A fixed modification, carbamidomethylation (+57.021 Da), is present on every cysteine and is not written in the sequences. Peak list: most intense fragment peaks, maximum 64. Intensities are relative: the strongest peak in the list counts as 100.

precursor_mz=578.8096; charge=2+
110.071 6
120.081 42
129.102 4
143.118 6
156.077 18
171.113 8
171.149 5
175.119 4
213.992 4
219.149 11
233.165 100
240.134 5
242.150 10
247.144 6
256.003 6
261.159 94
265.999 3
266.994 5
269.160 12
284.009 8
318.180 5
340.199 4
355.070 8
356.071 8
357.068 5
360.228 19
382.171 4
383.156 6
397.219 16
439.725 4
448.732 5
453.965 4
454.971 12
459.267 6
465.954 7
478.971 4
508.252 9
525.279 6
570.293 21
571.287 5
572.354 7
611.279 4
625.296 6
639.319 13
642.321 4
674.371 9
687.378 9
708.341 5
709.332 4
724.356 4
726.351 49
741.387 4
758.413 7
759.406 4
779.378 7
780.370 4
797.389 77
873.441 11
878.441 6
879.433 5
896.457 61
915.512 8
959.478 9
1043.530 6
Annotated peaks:
y1 +H 156.077
y2 +L 269.160
y3 +A 340.199
y4 +G 397.219
y5 +Q 525.279
y6 +N 639.319
y7 +S 726.351
y8 +A 797.389
y9 +V 896.457
y9²⁺ 448.732
y10 +F 1043.530
b2 +LF 261.159
b3 +V 360.228
y5-NH3 508.252
y7-H2O 708.341
y7-NH3 709.332
y8-H2O 779.378
y9-H2O 878.441
y9-NH3 879.433
y9-H2O²⁺ 439.725
a2 233.165
parent-NH3²⁺ 570.293
internal VA-CO 143.118
internal VA 171.113
internal FV-CO 219.149
internal GAL 242.150
internal FV 247.144
internal FVA 318.180
immonium H 110.071
immonium F 120.081
Peptide call: LFVASNQGALH (99%)
Bonds covered: 10 of 10
Residues whose order the peaks leave open: none

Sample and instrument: Source organism: Homo sapiens. Spectra were acquired by HCD fragmentation.